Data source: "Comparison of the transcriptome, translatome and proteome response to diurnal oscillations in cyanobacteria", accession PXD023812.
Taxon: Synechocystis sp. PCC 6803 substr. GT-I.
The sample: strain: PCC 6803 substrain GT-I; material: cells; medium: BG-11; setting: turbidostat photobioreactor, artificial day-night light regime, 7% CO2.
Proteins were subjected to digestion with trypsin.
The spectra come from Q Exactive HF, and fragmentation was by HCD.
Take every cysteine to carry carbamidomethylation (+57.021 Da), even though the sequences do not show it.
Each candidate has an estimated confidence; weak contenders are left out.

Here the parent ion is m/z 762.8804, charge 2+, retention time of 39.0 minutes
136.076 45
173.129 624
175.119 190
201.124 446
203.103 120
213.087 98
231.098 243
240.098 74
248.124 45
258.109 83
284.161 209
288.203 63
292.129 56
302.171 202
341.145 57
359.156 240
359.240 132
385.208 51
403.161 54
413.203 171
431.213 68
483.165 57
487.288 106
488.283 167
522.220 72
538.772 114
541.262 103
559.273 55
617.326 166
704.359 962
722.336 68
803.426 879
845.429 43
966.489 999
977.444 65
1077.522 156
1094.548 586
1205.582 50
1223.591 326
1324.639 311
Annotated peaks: 175.119 [y(1)+ +R], 288.203 [y(2)+ +L], 359.240 [y(3)+ +A], 488.283 [y(4)+ +E], 617.326 [y(5)+ +E], 704.359 [y(6)+ +S], 803.426 [y(7)+ +V], 966.489 [y(8)+ +Y], 1094.548 [y(9)+ +Q], 1223.591 [y(10)+ +E], 1324.639 [y(11)+ +T], 201.124 [b(2)+ +SL], 302.171 [b(3)+ +T], 431.213 [b(4)+ +E], 559.273 [b(5)+ +Q], 722.336 [b(6)+ +Y], 1077.522 [y(9)-NH3+], 538.772 [y(9)-H2O++], 1205.582 [y(10)-H2O+], 284.161 [b(3)-H2O+], 413.203 [b(4)-H2O+], 541.262 [b(5)-H2O+], 173.129 [a(2)+], 203.103 [internal TE-CO], 213.087 [internal TE-H2O], 231.098 [internal TE], 240.098 [internal EQ-H2O], 258.109 [internal EQ], 292.129 [internal QY], 341.145 [internal TEQ-H2O], 359.156 [internal TEQ], 522.220 [internal TEQY], 136.076 [imm. Y]
Peptide call: SLTEQYVSEEALR
Confidence: secure
PTMs: none
Chemical formula: C65H105N17O25
Mass error: -0.3 ppm
Source protein: Slr1616 protein (slr1616, P72894)
Protein's organism: Synechocystis sp.